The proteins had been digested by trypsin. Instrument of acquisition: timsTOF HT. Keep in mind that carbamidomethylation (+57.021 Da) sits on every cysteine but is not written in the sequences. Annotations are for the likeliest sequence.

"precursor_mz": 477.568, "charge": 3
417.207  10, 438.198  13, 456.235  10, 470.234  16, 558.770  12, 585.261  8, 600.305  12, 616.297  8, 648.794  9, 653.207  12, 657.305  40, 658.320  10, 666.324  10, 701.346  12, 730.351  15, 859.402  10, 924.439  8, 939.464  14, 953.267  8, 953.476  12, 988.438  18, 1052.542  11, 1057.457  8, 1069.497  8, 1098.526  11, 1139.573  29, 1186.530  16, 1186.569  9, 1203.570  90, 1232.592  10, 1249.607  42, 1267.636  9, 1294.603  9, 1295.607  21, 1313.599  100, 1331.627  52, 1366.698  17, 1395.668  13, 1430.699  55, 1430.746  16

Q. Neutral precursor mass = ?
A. 1429.682 Da, calculated as (m/z − 1.00728) × 3.

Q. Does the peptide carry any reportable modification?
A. Yes. The peptide carries the following: oxidation on M8.

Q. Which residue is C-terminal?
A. K, lysine.

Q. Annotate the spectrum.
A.
| m/z | ion |
|---|---|
| 470.234 | y4 |
| 730.351 | y6 |
| 859.402 | y7 |
| 988.438 | y8 |
| 558.770 | y9++ |
| 1203.570 | y10 |
| 1331.627 | y11 |
| 666.324 | y11++ |
| 701.346 | b6 |
| 1098.526 | b9 |
| 924.439 | y8-CH4SO |
| 1052.542 | y9-CH4SO |
| 1139.573 | y10-CH4SO |
| 1186.530 | y10-NH3 |
| 1267.636 | y11-CH4SO |
| 1313.599 | y11-H2O |
| 657.305 | y11-H2O++ |
| 456.235 | p-CH4SO+++ |
| 1430.699 | p |

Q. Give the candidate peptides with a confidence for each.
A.
* VQSKEELM[Oxidation]HADK [0.99]